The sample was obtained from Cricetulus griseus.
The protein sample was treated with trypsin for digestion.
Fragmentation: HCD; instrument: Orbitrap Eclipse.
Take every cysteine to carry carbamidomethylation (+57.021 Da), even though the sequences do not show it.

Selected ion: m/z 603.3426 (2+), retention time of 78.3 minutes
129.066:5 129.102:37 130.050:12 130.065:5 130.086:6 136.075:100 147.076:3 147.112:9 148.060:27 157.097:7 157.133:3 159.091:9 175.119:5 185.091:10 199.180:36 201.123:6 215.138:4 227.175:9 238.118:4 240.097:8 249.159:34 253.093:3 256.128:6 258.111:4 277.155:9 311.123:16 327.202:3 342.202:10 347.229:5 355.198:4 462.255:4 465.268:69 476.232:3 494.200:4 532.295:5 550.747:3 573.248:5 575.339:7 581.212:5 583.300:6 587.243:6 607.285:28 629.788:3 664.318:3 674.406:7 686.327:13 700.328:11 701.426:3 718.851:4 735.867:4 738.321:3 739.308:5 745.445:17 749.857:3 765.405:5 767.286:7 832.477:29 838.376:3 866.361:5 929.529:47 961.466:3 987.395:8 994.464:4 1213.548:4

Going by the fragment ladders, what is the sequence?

In neutral form, the 2+ precursor at m/z 603.3426 has a mass of 1204.671 Da.

y series, C-terminal residue first, counted from water plus a proton (19.018):
y1 147.112: +128.094 = K
y3 347.229: +200.117 = a gap that fits L/I + S, or T + V (order open)
y4 462.255: +115.026 = D
y5 575.339: +113.084 = L/I
y6 674.406: +99.067 = V
y7 745.445: +71.039 = A
y8 832.477: +87.032 = S
y9 929.529: +97.052 = P
Intact peptide (MH+) less the final y ion: 276.15 = a gap that fits L/I + Y (order open)

These singly charged ions give only part of the sequence: [gap 276.15]PSAVLD[gap 200.117]K. L = Leu or Ile.

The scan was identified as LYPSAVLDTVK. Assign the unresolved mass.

276.15 = LY (calculated 276.147)
200.117 = TV (calculated 200.116)
Whole peptide: calculated 1204.670 Da, measured 1204.671.

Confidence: very high
Identified fragments: y(1)-H2O 129.10, y(1)-NH3 130.09, imm Y 136.08, y(1) 147.11, int PS-CO 157.10, int PS 185.09, int TV 201.12, int PSA-H2O 238.12, a(2) 249.16, int PSA 256.13, b(2) 277.16, y(3) 347.23, int PSAV 355.20, y(4) 462.26, y(9)++ 465.27, y(5) 575.34, y(6) 674.41, y(7) 745.45, y(8) 832.48, y(9) 929.53